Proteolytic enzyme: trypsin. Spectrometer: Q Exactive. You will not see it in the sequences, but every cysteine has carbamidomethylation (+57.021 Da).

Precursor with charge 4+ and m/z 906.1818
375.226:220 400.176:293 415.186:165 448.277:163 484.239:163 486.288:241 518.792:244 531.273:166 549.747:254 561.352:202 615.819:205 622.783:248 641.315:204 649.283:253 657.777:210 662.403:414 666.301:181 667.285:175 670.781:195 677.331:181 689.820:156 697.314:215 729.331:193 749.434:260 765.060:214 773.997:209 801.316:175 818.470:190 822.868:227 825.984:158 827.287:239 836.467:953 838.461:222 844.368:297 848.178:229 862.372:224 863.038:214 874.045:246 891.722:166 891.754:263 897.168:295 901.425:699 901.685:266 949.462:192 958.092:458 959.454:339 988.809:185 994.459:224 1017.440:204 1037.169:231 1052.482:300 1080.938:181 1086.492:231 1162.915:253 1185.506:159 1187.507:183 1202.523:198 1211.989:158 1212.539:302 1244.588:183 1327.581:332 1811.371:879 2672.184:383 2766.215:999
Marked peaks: y4 at 448.277, y5 +L at 561.352, y6 +T at 662.403, y7 +S at 749.434, y7^2 at 375.226, y8 +S at 836.467, y10^2 +SL at 518.792, b4 at 400.176, b6 +LQ at 641.315, b25 at 2672.184, y8-H2O at 818.470, y23-H2O^2 at 1244.588, b23-H2O^2 at 1202.523, b25-H2O^2 at 1327.581, precursor-H2O^4 at 901.425, precursor-NH3^4 at 901.685
Best hit: VDNALQSGN[Deamidated]SQESVTEQDSKDSTYSLSSTLTLSK at M+1
Estimated confidence: 0.65
Next best: VDNALQSGNSQESVTEQ[Deamidated]DSKDSTYSLSSTLTLSK at M+1 [0.15]